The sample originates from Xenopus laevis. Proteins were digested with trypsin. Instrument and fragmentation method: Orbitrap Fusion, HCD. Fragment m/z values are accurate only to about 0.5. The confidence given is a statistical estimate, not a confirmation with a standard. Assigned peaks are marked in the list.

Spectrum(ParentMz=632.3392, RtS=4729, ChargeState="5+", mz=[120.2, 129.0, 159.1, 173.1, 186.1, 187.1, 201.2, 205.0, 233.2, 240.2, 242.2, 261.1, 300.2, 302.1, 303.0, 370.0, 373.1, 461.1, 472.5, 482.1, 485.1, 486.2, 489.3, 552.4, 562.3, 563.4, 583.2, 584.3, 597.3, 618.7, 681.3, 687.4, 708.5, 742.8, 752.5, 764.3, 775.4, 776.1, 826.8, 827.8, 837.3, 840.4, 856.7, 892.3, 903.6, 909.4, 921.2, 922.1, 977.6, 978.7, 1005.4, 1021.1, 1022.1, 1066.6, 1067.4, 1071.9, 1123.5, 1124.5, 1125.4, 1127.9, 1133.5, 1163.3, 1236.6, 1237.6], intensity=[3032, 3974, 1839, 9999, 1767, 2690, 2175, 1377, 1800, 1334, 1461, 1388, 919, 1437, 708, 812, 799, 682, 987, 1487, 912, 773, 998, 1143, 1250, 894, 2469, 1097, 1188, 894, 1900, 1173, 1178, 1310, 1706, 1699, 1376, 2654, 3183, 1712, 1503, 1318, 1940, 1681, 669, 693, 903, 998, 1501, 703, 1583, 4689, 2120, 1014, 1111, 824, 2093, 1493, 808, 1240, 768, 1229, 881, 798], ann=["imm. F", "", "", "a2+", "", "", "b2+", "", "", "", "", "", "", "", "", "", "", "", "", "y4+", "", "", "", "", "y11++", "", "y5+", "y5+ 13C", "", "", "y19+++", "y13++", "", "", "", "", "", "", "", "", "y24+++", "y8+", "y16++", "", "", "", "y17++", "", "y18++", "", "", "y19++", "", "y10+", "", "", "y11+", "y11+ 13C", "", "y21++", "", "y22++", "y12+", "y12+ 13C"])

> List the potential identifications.
- SIFGEDALANVSIEKPIHLGPEASVTGHIR, 0.99

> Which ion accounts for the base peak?
The peak at m/z 173.1 is the ion a2+, which here means the first 2 residues (SI), charge 1+, minus CO.

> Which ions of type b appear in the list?
b2.

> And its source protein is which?
Coatomer subunit beta (copb1.S, Q498K6), residues 899 to 928.

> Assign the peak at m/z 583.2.
m/z 583.2 is y5+: the last 5 residues (TGHIR), charge 1+.